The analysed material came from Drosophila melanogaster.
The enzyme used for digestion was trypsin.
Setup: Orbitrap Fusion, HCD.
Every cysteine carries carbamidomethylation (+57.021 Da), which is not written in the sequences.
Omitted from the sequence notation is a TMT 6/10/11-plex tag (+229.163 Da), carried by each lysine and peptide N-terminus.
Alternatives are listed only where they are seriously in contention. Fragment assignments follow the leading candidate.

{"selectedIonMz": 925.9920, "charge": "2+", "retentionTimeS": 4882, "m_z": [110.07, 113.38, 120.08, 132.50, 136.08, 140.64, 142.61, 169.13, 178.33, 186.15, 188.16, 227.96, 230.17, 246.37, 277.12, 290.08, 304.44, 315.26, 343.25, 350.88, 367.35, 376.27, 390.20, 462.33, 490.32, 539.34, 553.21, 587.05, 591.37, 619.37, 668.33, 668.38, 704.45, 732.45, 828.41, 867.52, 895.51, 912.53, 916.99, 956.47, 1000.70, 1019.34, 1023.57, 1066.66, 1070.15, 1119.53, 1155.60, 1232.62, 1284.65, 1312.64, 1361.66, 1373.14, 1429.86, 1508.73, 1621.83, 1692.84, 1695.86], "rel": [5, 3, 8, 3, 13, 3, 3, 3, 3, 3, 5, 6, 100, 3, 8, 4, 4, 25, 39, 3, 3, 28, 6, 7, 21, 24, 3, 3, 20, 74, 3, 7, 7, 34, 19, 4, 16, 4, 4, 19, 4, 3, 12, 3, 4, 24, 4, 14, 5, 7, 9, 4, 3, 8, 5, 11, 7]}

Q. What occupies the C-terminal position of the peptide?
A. Lysine (K).

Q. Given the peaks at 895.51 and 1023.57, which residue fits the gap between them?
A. A difference of 128.06 is observed; it matches glutamine (Q), residue mass 128.06.

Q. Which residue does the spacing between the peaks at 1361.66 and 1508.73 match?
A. Subtraction gives 147.07, which matches the residue mass of phenylalanine (F) (147.07).

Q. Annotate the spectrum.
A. 120.08 [immonium F], 136.08 [immonium Y], 230.17 [whole tag], 277.12 [internal FE], 290.08 [internal CE], 315.26 [a1], 343.25 [b1], 376.27 [y1], 390.20 [internal FEI], 462.33 [a2], 490.32 [b2], 539.34 [y2], 591.37 [a3], 619.37 [b3], 668.38 [y3], 704.45 [a4], 732.45 [b4], 828.41 [y4], 867.52 [a5], 895.51 [b5], 916.99 [parent-18(2+)], 956.47 [y5], 1023.57 [b6], 1119.53 [y6], 1232.62 [y7], 1284.65 [a8], 1312.64 [b8], 1361.66 [y8], 1508.73 [y9]

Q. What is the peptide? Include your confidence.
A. LFEIYQCEYK (99%)

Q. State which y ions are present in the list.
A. y1, y2, y3, y4, y5, y6, y7, y8 and y9.

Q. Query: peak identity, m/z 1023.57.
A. The ion b6 accounts for m/z 1023.57: the first 6 residues (LFEIYQ), charge 1+.